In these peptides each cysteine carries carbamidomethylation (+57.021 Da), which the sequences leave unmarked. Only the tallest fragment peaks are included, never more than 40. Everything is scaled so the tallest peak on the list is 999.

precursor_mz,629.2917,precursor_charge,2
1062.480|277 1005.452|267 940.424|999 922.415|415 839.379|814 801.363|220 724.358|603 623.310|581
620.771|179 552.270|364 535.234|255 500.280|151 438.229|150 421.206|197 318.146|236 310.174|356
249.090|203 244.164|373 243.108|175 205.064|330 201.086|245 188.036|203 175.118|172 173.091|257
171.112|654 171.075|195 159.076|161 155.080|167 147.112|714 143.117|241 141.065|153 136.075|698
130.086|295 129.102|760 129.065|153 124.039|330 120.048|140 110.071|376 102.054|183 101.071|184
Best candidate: LGM[Oxidation]TDTANQYK
Chance of being right: 99%
Also possible: -
PTMs: oxidation on M3; Formula: C52H84N14O20S; Intensity explained: 73%; Bonds covered: 9 of 10; Order taken from the database: L1-G2
Explained peaks: [(101.07, "immonium Q"), (129.10, "y(1)-18"), (130.09, "y(1)-17"), (136.08, "immonium Y"), (143.12, "a(2)"), (147.11, "y(1)"), (155.08, "internal TA-18"), (171.11, "b(2)"), (173.09, "internal TA"), (205.06, "internal GM[Oxidation]"), (243.11, "internal NQ"), (249.09, "internal M[Oxidation]T"), (310.17, "y(2)"), (318.15, "b(3)"), (421.21, "y(3)-17"), (438.23, "y(3)"), (535.23, "y(9)-18(2+)"), (552.27, "y(4)"), (620.77, "parent-17(2+)"), (623.31, "y(5)"), (724.36, "y(6)"), (839.38, "y(7)"), (922.42, "y(8)-18"), (940.42, "y(8)")]

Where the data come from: enzyme=trypsin. These spectra were measured on Q Exactive. Charge deconvolution was applied to those fragments whose charge was readable.